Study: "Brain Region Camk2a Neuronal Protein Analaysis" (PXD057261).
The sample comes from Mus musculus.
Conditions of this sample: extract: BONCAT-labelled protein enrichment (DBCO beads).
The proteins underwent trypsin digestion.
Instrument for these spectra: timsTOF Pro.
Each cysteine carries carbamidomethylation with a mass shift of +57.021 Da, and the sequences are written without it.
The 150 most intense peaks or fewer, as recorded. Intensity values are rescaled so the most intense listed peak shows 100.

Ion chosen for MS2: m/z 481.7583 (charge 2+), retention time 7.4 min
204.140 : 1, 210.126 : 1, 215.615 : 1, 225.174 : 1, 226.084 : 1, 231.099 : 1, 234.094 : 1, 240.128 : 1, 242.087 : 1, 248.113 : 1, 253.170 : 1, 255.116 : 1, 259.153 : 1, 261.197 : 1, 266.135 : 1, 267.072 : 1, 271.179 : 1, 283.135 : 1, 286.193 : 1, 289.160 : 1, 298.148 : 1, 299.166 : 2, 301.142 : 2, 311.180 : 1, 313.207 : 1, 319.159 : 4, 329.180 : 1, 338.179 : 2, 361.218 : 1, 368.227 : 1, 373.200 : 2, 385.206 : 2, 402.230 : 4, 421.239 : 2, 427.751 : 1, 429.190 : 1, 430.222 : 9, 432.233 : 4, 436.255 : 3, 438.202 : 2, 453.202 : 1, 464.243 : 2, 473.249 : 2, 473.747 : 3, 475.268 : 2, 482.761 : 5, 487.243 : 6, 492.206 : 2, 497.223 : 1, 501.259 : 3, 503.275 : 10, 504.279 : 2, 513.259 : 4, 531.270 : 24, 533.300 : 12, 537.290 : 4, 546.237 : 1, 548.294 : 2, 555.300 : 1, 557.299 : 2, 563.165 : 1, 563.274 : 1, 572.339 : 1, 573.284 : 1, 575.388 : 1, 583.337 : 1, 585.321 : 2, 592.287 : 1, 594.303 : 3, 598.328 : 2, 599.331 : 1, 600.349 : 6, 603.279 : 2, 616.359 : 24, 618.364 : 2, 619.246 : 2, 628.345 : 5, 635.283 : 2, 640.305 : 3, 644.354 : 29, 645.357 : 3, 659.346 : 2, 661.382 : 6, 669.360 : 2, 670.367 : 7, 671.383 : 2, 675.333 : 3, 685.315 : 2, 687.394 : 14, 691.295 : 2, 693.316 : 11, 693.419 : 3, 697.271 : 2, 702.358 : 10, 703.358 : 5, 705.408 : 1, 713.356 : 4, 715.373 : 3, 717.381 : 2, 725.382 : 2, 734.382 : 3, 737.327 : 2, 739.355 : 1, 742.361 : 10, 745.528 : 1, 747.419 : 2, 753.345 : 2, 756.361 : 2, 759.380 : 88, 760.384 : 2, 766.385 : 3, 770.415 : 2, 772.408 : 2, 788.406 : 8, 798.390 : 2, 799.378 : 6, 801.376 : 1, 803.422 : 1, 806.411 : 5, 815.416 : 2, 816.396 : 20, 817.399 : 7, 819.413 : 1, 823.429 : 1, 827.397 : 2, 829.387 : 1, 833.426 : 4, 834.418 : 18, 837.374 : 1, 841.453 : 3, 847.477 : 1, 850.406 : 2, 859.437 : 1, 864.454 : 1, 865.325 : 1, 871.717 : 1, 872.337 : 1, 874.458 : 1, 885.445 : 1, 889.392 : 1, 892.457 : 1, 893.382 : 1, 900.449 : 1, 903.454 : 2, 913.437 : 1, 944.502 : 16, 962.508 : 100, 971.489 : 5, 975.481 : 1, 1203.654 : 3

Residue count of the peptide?
8 residues in total.

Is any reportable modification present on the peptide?
No, there is none to report.

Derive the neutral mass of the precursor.
Multiplying (m/z − 1.00728) by 2 gives a neutral mass of 961.502 Da.

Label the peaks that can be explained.
y3 (319.16), y5 (533.30), y6 (693.32), y7 (806.41), b3 (430.22), b4 (531.27), b4^2+ (266.14), b5 (644.35), b6 (759.38), b7 (816.40), y7-18 (788.41), b2-17 (253.17), b4-18 (513.26), b6-17 (742.36), b7-18 (798.39), b7-17 (799.38), a3 (402.23), a4 (503.28), a5 (616.36), precursor-17^2+ (473.25), precursor (962.51), a4 M+1 (504.28), b5 M+1 (645.36), b6 M+1 (760.38), b7 M+1 (817.40)

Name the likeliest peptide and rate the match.
1. RLCTLDGK (99%)

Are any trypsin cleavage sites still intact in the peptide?
missed=1; after R1.

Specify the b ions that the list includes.
b3, b4, b5, b6 and b7.

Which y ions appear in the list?
y3, y5, y6 and y7.

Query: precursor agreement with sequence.
The expected m/z is 481.7580, making the error +0.6 ppm.